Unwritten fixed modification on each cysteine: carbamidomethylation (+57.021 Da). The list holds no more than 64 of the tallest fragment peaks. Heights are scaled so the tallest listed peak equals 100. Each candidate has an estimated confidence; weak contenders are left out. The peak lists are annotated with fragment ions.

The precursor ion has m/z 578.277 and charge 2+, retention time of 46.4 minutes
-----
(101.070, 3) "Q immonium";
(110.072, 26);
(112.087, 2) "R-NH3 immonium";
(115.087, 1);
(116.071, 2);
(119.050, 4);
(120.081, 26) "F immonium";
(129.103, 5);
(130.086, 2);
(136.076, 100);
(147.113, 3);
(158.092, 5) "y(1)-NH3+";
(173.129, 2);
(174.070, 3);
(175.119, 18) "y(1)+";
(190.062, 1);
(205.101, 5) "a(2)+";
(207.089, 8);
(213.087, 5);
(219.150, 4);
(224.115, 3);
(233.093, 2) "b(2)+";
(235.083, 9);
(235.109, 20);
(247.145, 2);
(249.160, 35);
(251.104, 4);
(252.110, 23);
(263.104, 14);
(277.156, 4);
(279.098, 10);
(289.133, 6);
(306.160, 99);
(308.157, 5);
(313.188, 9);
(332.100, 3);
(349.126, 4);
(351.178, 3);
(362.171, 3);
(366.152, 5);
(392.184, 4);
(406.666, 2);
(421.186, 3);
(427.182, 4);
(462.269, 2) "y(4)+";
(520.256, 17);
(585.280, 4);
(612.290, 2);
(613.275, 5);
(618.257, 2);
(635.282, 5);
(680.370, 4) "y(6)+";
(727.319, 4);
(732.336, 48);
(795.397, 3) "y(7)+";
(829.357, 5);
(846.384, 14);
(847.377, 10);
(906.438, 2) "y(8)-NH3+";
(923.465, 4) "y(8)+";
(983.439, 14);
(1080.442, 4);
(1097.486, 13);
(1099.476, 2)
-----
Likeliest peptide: TMQDAFSSLR 0.90
PTMs: none
Calculated mass: 1154.5390 Da
Bond coverage: 5 of 9
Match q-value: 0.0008
Source protein: Transcription-repair-coupling factor (mfd, A0AA87NS72)
Residues the ladder does not order: T1-M2, A5-F6, S7-L9

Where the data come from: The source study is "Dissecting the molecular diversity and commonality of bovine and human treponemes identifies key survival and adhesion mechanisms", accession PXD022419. The peptides come from proteins digested with trypsin. Acquisition instrument: Q Exactive.